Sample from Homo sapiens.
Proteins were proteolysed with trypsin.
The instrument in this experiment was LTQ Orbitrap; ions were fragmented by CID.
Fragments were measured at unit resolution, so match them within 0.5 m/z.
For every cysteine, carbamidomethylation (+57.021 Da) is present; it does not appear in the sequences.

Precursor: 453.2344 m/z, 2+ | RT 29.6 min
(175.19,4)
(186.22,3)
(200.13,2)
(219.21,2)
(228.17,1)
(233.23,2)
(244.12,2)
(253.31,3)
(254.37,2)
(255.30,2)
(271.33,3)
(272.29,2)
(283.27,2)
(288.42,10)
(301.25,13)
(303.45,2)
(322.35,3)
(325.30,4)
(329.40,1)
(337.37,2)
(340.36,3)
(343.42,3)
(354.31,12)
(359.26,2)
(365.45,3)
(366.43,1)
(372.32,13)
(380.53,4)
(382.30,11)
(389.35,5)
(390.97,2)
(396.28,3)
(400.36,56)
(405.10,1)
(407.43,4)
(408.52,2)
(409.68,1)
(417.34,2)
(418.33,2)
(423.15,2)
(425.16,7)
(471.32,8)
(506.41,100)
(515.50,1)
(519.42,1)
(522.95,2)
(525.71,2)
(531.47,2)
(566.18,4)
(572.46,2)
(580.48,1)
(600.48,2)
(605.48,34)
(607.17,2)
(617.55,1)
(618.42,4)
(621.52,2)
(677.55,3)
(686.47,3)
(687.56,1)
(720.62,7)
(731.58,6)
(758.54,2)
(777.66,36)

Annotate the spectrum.
y(1) (175.19) | y(2) (288.42) | y(4) (506.41) | y(5) (605.48) | y(6) (720.62) | y(7) (777.66) | y(7)++ (389.35) | b(3) (186.22) | b(4) (301.25) | b(5) (400.36) | b(6) (471.32) | b(7) (618.42) | b(8) (731.58) | y(2)-NH3 (271.33) | y(3)-NH3 (418.33) | b(5)-H2O (382.30) | a(5) (372.32)

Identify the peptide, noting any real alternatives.
GAGDVAFIR
Confidence: almost certain, 99%
Next best: none

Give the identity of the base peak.
The ion at m/z 506.41 is y(4), corresponding to the last 4 residues (AFIR), charge 1+.